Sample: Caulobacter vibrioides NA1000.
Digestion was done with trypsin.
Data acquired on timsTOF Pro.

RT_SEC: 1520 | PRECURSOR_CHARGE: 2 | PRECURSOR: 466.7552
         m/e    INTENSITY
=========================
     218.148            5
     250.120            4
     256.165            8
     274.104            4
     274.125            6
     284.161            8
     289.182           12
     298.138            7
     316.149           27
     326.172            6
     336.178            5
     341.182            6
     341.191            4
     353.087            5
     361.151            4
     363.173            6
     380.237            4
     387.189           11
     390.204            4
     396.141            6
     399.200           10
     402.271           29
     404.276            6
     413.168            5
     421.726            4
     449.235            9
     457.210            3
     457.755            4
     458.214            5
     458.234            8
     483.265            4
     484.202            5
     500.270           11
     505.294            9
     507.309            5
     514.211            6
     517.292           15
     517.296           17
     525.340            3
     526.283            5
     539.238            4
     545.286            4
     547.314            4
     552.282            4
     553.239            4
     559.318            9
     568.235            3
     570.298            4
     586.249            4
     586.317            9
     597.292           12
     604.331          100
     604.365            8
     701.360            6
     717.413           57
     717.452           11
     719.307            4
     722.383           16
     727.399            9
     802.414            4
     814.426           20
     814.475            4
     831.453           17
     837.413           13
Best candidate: TNLSDLAAK (99%)
Modifications: none; Theoretical neutral mass: 931.4975 Da; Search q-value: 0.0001; From protein: Thiamine-monophosphate kinase (thiL, Q9A8J2)
Identified fragments: y6 = 604.331, y7 = 717.413, y4 = 402.271, internal LSD = 316.149, y8-NH3 = 814.426, y5 = 517.296, y8 = 831.453, y3 = 289.182, y5-NH3 = 500.270, y6-H2O = 586.317, prec-NH3^2+ = 458.234, internal LAA = 256.165, internal LSD-H2O = 298.138, b5-NH3 = 514.211, y2 = 218.148, prec-H2O^2+ = 457.755